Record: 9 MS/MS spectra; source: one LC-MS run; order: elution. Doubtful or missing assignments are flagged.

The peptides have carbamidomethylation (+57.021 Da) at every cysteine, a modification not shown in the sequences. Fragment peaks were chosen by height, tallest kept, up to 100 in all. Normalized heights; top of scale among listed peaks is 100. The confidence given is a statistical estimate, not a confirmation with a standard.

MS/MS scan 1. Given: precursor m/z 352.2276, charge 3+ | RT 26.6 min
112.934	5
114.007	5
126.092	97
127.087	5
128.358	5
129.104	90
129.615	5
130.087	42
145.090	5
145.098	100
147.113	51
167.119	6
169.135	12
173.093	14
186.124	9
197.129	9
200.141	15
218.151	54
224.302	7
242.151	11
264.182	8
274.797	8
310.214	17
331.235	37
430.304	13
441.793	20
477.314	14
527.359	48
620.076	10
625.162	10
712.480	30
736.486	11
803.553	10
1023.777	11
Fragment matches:
imm K(ac)-NH3: 126.092
y1-H2O: 129.104
y1-NH3: 130.087
a2: 145.098
y1: 147.113
int PV-CO: 169.135
b2: 173.093
int GK: 186.124
int PV: 197.129
y2-H2O: 200.141
y2: 218.151
int AK(+42.01): 242.151
y5++: 264.182
int PVL: 310.214
y3: 331.235
y4: 430.304
y8++: 441.793
y9++: 477.314
y5: 527.359
y7: 712.480
Best hit: TAK(+42.01)GKPVLAK
Assignment confidence: 60%
Next best: (+42.01)-TAKGKPVLAK, 35%

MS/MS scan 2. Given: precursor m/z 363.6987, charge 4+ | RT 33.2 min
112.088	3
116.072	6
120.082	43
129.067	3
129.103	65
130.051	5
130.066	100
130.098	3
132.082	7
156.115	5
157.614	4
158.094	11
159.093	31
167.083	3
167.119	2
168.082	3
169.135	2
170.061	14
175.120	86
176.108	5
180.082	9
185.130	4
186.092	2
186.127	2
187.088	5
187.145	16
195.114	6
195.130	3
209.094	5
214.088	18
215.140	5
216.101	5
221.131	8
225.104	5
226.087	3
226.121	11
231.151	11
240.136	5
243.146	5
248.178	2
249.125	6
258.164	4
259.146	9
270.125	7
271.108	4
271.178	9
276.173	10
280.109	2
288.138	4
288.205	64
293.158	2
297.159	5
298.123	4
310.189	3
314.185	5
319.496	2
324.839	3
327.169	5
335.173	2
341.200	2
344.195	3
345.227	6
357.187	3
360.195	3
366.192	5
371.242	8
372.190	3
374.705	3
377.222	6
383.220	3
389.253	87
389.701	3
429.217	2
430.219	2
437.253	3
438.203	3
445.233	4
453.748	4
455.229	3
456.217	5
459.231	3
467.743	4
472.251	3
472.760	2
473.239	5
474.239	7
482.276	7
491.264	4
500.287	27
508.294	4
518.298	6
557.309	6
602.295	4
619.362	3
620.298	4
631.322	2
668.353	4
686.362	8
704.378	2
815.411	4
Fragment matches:
imm R-NH3: 112.088
imm F: 120.082
y1-NH3: 158.094
imm W: 159.093
y1: 175.120
y3-H2O++: 186.127
int TI-CO: 187.145
y3++: 195.130
int TI: 215.140
int TN: 216.101
int FT-CO: 221.131
int NK: 243.146
a2: 248.178
int FT: 249.125
b2-H2O: 258.164
b2-NH3: 259.146
y2-NH3: 271.178
b2: 276.173
y2: 288.205
int TNK: 344.195
b3-NH3: 360.195
b6-NH3++: 366.192
y3-H2O: 371.242
int NKE: 372.190
b6++: 374.705
b3: 377.222
y3: 389.253
b7-NH3++: 459.231
b7++: 467.743
int TNKE: 473.239
b4-NH3: 474.239
b4: 491.264
y4-H2O: 500.287
y4: 518.298
b5: 619.362
y5-H2O: 686.362
y5: 704.378
y6-H2O: 815.411
Best hit: KFTNKEWETIR
Assignment confidence: 99%

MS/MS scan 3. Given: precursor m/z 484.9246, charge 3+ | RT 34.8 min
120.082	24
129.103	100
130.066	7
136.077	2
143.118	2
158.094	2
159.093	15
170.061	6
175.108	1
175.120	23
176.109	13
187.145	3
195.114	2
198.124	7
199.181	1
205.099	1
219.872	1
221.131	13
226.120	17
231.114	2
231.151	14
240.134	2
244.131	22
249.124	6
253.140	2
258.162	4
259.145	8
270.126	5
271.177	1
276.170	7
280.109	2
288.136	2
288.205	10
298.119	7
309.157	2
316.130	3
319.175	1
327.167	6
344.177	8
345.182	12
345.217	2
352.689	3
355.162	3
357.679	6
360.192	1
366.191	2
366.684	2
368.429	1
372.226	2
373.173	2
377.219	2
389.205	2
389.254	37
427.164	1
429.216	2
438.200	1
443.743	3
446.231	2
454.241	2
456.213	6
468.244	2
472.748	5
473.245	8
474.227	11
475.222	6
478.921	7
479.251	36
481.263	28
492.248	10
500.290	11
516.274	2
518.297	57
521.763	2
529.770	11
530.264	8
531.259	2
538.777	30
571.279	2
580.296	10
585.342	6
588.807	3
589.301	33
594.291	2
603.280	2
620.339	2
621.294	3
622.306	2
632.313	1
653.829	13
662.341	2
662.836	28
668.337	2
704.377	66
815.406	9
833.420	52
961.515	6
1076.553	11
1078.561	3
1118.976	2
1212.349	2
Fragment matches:
imm F: 120.082
y1-NH3: 158.094
imm W: 159.093
y1: 175.120
int FT-CO: 221.131
int FT-H2O: 231.114
int N(+0.98)K: 244.131
int FT: 249.124
b2-H2O: 258.162
b2-NH3: 259.145
y2-NH3: 271.177
b2: 276.170
int EW-CO: 288.136
y2: 288.205
int EW-H2O: 298.119
int EW: 316.130
int TN(+0.98)K-H2O: 327.167
y5-NH3++: 344.177
int TN(+0.98)K: 345.182
y5++: 352.689
int N(+0.98)KE-H2O: 355.162
b3-NH3: 360.192
b6-H2O++: 366.191
b6-NH3++: 366.684
y3-NH3: 372.226
int N(+0.98)KE: 373.173
b3: 377.219
y3: 389.254
b7++: 468.244
y7-NH3++: 472.748
int TN(+0.98)KE: 474.227
b4-NH3: 475.222
p-H2O+++: 478.921
p-NH3+++: 479.251
y7++: 481.263
b4: 492.248
y4-H2O: 500.290
y4: 518.297
y8-H2O++: 529.770
y8-NH3++: 530.264
y8++: 538.777
y9-H2O++: 580.296
y9++: 589.301
b5: 620.339
y10-H2O++: 653.829
y10++: 662.836
y5: 704.377
y6-H2O: 815.406
y6: 833.420
y7: 961.515
y8: 1076.553
Best hit: KFTN(+0.98)KEWETIR
Assignment confidence: 99%

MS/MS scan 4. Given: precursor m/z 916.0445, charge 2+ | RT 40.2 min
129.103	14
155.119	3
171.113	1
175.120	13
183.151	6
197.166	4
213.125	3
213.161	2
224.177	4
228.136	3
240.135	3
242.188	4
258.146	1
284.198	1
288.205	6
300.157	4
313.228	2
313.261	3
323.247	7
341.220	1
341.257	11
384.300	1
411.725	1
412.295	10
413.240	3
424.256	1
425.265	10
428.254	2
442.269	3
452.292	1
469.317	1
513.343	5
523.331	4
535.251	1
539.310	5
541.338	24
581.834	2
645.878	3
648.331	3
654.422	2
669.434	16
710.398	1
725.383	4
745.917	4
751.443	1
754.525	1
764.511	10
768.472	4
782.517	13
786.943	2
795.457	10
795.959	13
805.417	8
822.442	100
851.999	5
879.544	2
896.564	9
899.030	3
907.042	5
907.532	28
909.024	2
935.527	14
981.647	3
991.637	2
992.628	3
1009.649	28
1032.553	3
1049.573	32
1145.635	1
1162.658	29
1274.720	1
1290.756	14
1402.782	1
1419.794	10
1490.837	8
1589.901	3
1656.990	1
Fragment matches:
int VA: 171.113
y1: 175.120
int LV: 213.161
b2-H2O: 224.177
int LN: 228.136
int EK-H2O: 240.135
b2: 242.188
int EK: 258.146
int LVA: 284.198
y2: 288.205
int VAE: 300.157
a3: 313.261
b3-H2O: 323.247
int LNI: 341.220
b3: 341.257
a4: 384.300
b4: 412.295
int LVAE: 413.240
y3: 425.265
int VAEK: 428.254
int AEKL: 442.269
int KLNI: 469.317
a5: 513.343
b5-H2O: 523.331
y4: 539.310
b5: 541.338
y9++: 581.834
y10++: 645.878
int PWNHI: 648.331
b6: 669.434
y11++: 710.398
y5: 725.383
y12++: 745.917
a7: 754.525
b7-H2O: 764.511
b7: 782.517
y13-NH3++: 786.943
y13++: 795.457
y13++ 13C: 795.959
y6-NH3: 805.417
y6: 822.442
y14++: 851.999
b8-NH3: 879.544
b8: 896.564
p-H2O++: 907.042
p-NH3++: 907.532
y7: 935.527
a9: 981.647
b9-H2O: 991.637
b9-NH3: 992.628
b9: 1009.649
y8-NH3: 1032.553
y8: 1049.573
y9-NH3: 1145.635
y9: 1162.658
y10: 1290.756
y11-NH3: 1402.782
y11: 1419.794
y12: 1490.837
y13: 1589.901
Best hit: KLVAEKLNIPWNHIR
Assignment confidence: 99%

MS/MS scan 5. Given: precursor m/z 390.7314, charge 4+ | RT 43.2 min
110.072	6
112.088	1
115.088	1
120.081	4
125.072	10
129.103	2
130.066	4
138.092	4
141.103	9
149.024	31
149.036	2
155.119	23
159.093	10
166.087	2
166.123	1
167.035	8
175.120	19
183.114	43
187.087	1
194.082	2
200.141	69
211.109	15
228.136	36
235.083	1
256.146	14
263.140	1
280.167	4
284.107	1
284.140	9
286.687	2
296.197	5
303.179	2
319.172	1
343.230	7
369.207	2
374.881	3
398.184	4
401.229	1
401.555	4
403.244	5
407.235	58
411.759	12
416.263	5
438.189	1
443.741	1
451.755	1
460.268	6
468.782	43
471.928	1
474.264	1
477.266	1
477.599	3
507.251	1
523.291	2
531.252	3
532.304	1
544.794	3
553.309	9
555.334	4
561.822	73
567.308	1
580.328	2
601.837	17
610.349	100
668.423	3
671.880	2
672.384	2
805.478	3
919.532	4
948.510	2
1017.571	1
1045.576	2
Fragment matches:
imm H: 110.072
imm R-NH3: 112.088
imm W: 159.093
y1: 175.120
a2: 200.141
b2-NH3: 211.109
b2: 228.136
int PW-CO: 256.146
int PW: 284.140
y4++: 286.687
y2: 303.179
y5++: 343.230
y8+++: 374.881
int PWN: 398.184
y6-NH3++: 403.244
y9+++: 407.235
y6++: 411.759
y3: 416.263
int WNH: 438.189
y7-NH3++: 460.268
y7++: 468.782
y8-NH3++: 553.309
y8++: 561.822
y9-NH3++: 601.837
y9++: 610.349
y5-NH3: 668.423
y6-NH3: 805.478
y7-NH3: 919.532
Best hit: LNIPWNHIRLQR
Assignment confidence: 99%

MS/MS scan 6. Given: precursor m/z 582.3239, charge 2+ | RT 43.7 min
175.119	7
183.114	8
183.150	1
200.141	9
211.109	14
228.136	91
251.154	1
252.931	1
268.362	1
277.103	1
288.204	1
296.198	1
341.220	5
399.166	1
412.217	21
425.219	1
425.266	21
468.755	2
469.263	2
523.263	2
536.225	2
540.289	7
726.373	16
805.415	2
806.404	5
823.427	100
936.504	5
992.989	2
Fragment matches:
y1: 175.119
a2: 200.141
b2-NH3: 211.109
b2: 228.136
int HI: 251.154
y2: 288.204
b3: 341.220
int PWN(+0.98): 399.166
y6++: 412.217
y3: 425.266
y7++: 468.755
y4-NH3: 523.263
int PWN(+0.98)H: 536.225
y4: 540.289
y5: 726.373
y6-NH3: 806.404
y6: 823.427
y7: 936.504
Best hit: LNIPWN(+0.98)HIR
Assignment confidence: 99%

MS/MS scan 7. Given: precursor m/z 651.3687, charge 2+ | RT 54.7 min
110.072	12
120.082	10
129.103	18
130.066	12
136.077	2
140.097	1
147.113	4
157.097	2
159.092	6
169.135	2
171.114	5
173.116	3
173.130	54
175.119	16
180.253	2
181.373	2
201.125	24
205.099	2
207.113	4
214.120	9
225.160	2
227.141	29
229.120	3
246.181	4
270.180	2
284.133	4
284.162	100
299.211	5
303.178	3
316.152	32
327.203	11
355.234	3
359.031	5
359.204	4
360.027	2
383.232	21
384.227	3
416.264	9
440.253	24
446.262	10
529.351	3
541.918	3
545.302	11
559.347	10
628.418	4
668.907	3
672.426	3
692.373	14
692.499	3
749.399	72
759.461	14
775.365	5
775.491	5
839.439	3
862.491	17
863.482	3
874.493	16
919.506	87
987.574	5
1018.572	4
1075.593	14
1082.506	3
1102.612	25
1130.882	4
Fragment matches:
imm F: 120.082
int GV-CO: 129.103
int GV: 157.097
int IG: 171.114
y1: 175.119
int GF: 205.099
int GVG: 214.120
b2: 227.141
b3: 284.162
y2: 303.178
int IGVG: 327.203
a4: 355.234
b4: 383.232
y3: 416.264
b5: 440.253
y4: 545.302
y5: 692.373
y6: 749.399
y7: 862.491
y8: 919.506
y9: 1018.572
y10: 1075.593
Best hit: (+42.01)-AIGVGLGFELQR
Assignment confidence: 99%

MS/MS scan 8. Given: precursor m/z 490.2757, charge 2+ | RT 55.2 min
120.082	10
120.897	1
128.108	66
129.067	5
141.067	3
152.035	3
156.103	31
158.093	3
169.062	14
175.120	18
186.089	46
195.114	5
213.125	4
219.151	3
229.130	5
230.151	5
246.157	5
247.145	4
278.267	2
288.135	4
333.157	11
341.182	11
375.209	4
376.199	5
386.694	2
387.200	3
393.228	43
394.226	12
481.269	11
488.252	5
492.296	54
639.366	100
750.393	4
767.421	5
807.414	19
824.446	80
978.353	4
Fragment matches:
imm F: 120.082
a1: 128.108
b1: 156.103
y1-NH3: 158.093
y1: 175.120
int GQ: 186.089
b2-H2O: 195.114
b2: 213.125
int FV-CO: 219.151
y2-NH3: 229.130
y2: 246.157
int FV: 247.145
int GQF: 333.157
b3: 341.182
y3-NH3: 376.199
y3: 393.228
p-H2O++: 481.269
b4: 488.252
y4: 492.296
y5: 639.366
y6-NH3: 750.393
y6: 767.421
y7-NH3: 807.414
y7: 824.446
Best hit: (+42.01)-IGQFVFAR
Assignment confidence: 99%

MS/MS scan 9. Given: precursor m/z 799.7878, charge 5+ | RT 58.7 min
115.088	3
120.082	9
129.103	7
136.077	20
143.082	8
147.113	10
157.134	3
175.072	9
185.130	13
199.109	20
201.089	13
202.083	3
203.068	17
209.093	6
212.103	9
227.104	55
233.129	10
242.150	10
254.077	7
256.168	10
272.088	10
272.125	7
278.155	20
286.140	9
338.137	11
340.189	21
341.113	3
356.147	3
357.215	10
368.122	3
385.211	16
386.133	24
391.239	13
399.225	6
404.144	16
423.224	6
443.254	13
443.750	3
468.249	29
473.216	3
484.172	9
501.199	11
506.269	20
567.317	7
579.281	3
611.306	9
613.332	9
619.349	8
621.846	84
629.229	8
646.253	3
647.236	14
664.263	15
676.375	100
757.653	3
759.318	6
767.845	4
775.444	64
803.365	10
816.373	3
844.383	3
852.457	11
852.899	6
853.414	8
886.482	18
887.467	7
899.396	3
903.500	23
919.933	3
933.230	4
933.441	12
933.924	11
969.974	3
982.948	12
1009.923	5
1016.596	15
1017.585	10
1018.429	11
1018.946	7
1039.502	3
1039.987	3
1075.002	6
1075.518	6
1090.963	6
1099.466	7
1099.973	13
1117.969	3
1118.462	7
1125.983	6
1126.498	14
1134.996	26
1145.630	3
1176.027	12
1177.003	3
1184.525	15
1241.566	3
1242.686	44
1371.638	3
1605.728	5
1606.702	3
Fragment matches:
int AA-CO: 115.088
imm F: 120.082
y1-H2O: 129.103
imm Y: 136.077
int AA: 143.082
y1: 147.113
int LA-CO: 157.134
a2: 175.072
int LA: 185.130
int EP-CO: 199.109
int AE: 201.089
int SN: 202.083
b2: 203.068
int EP-H2O: 209.093
int NP: 212.103
int EP: 227.104
int LQ: 242.150
int LAA: 256.168
b3-H2O: 272.088
int AAE: 272.125
y2: 278.155
int GID: 286.140
int EPE-H2O: 338.137
int PEL: 340.189
int EPE: 356.147
int LAAE: 385.211
b4-H2O: 386.133
y3: 391.239
int GIDI: 399.225
b4: 404.144
y8-H2O++: 443.254
y8-NH3++: 443.750
int PELQ: 468.249
int PNFN: 473.216
b5-NH3: 484.172
b5: 501.199
y4: 506.269
int PELQV: 567.317
y11-NH3++: 613.332
y5: 619.349
y11++: 621.846
b6-H2O: 646.253
b6-NH3: 647.236
b6: 664.263
y6: 676.375
y7: 775.444
y8-NH3: 886.482
y8: 903.500
b18-NH3++: 1009.923
y9: 1016.596
b18++: 1018.429
b19-H2O++: 1090.963
b19++: 1099.973
b10-H2O: 1118.462
y10: 1145.630
b21-H2O++: 1176.027
b22++: 1241.566
y11: 1242.686
Best hit: DSSNPYPNFNFN(+0.98)ISHQGDYAVLAAEPELQVGIDIMK
Assignment confidence: 40%
Next best: DSSNPYPNFNFNISHQ(+0.98)GDYAVLAAEPELQVGIDIMK, 25%; DSSNPYPNFN(+0.98)FNISHQGDYAVLAAEPELQVGIDIMK, 15%; DSSNPYPN(+0.98)FNFNISHQGDYAVLAAEPELQVGIDIMK, 10%

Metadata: The sample derives from Homo sapiens. The protease here was trypsin. Fragmentation was carried out by HCD.